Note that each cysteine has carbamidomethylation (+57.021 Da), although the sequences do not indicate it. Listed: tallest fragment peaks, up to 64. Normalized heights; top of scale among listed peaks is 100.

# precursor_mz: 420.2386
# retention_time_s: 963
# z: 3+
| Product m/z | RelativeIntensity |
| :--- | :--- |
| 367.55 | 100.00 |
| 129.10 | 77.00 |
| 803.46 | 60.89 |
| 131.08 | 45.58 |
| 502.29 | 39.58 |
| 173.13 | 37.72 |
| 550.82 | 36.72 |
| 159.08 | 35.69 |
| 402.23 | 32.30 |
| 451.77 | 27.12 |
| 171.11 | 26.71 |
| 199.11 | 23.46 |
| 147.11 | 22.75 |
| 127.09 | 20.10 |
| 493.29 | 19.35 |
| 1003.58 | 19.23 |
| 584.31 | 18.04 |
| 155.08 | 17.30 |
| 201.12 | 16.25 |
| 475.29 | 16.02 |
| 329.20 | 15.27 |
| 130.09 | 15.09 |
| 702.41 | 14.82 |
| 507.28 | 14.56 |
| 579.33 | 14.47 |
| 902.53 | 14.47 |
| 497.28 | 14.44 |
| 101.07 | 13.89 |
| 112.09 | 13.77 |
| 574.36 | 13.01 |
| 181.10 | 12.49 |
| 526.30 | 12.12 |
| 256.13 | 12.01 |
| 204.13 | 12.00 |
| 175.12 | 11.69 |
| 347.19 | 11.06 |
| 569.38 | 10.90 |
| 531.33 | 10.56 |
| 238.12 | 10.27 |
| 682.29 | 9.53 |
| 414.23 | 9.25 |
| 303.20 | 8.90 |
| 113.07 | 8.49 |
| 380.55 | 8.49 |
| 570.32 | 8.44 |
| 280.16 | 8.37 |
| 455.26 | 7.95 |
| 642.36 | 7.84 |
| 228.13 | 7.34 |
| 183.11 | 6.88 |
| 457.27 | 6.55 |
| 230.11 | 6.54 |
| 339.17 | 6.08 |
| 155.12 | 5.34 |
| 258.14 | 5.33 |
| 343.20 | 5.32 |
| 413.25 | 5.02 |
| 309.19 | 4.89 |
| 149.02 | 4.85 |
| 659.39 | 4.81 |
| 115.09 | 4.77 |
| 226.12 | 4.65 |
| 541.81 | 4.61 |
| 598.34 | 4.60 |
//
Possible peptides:
1. TGPTVTQVKAEK (0.99)
PTMs: none | Calculated monoisotopic mass: 1257.6929 Da | Bond coverage: 10 of 11 | Protein match: Treacle protein (TCOF1, Q13428) | Protein positions: 747-758 | Stretches of unproven order: A10-E11
Ion assignments:
101.07 → immonium Q
127.09 → GP-CO internal
129.10 → y1-H2O+
130.09 → y1-NH3+
131.08 → a2+
147.11 → y1+
155.08 → GP internal
159.08 → b2+
171.11 → PT-CO internal
173.13 → TV-CO internal
181.10 → PT-H2O internal
183.11 → TV-H2O internal
199.11 → PT internal
201.12 → TV internal
228.13 → a3+
230.11 → TQ internal
238.12 → b3-H2O+
256.13 → b3+
258.14 → y2-H2O+
339.17 → b4-H2O+
343.20 → y6-NH3++
347.19 → y3+
367.55 → y10+++
402.23 → y7++
414.23 → precursor-H2O+++
451.77 → y8++
457.27 → y4-H2O+
475.29 → y4+
493.29 → y9-H2O++
502.29 → y9++
541.81 → y10-H2O++
550.82 → y10++
570.32 → y11-H2O++
574.36 → y5+
579.33 → y11++
702.41 → y6+
803.46 → y7+
902.53 → y8+
1003.58 → y9+

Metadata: This sample is of Homo sapiens origin. Sample conditions: strain: HEK293T; material: cells. Protein digestion was performed with trypsin. Spectra were acquired by HCD fragmentation.